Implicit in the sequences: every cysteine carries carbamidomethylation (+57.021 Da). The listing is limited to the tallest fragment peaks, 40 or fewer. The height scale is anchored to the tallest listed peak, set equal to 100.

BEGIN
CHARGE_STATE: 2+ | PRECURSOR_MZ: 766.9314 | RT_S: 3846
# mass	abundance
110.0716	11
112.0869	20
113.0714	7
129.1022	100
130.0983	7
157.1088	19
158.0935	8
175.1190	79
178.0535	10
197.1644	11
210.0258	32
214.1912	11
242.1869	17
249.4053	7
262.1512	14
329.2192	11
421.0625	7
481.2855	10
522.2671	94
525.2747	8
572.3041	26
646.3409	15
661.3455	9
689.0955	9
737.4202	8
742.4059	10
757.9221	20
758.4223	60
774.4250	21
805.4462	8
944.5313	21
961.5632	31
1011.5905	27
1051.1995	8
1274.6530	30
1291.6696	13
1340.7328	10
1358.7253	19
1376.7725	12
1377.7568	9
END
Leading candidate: KLSNEGILRPYSR
Probability correct: 99%
Molecular formula: C67H113N21O20
Precursor error: +0.8 ppm
Cleavages seen: 7 of 12
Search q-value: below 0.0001
From protein: Ribosomal protein S6 (LtaPh_3404400, A0A640KX95)
Protein's organism: Leishmania tarentolae
Residues the ladder does not order: K1-L2, N4-E5, G6-I7, L8-R9, P10-Y11
Fragment ions: 175.1190 [y1 +R], 262.1512 [y2 +S], 522.2671 [y4 +PY], 961.5632 [y8], 481.2855 [y8++], 1291.6696 [y11 +SNE], 646.3409 [y11++], 242.1869 [b2 +KL], 329.2192 [b3 +S], 572.3041 [b5 +NE], 742.4059 [b7 +GI], 1011.5905 [b9 +LR], 1358.7253 [b12 +PYS], 157.1088 [y1-H2O], 158.0935 [y1-NH3], 661.3455 [y5-NH3], 774.4250 [y6-NH3], 944.5313 [y8-NH3], 1274.6530 [y11-NH3], 1340.7328 [b12-H2O], 214.1912 [a2], 757.9221 [parent-H2O++], 758.4223 [parent-NH3++], 112.0869 [imm. R-NH3]

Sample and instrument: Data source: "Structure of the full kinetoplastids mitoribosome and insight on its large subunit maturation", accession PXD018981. Species listed for the study: Leishmania tarentolae and Trypanosoma cruzi cruzi. The protein sample was treated with trypsin for digestion. Setup: Q Exactive, HCD.